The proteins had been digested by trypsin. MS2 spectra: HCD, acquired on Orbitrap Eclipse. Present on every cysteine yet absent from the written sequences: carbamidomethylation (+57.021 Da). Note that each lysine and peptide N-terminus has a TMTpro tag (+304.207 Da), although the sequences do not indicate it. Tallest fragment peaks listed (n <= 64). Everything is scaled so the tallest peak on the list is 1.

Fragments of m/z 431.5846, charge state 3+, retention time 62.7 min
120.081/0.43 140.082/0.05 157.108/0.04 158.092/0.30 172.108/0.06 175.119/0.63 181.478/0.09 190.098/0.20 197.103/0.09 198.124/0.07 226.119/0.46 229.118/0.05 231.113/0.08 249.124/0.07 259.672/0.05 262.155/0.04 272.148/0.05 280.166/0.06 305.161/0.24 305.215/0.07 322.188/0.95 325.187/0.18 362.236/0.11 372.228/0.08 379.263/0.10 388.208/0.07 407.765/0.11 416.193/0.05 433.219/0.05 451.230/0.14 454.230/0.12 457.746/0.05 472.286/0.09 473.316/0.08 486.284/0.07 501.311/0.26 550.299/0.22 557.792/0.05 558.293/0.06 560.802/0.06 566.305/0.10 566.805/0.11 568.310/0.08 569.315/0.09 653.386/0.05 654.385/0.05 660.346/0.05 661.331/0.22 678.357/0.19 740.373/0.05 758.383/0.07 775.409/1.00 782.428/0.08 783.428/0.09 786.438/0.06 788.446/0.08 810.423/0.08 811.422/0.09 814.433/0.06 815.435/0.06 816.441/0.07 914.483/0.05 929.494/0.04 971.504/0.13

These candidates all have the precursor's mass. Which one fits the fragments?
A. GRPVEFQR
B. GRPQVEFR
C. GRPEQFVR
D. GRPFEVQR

B

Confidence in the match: 0.99
Interpreted peaks:
  120.08 immonium F
  157.11 y1-H2O
  158.09 y1-NH3
  175.12 y1
  226.12 y3^2+
  229.12 internal VE
  259.67 b2^2+
  305.16 y2-NH3
  305.22 cleaved tag
  322.19 y2
  325.19 internal PQV
  362.24 b1
  372.23 b4^2+
  388.21 y6^2+
  433.22 y3-H2O
  451.23 y3
  454.23 internal PQVE
  457.75 y7-NH3^2+
  486.28 b6^2+
  501.31 b2-NH3
  550.30 y4
  660.35 y5-H2O
  661.33 y5-NH3
  678.36 y5
  758.38 y6-NH3
  775.41 y6
  914.48 y7-NH3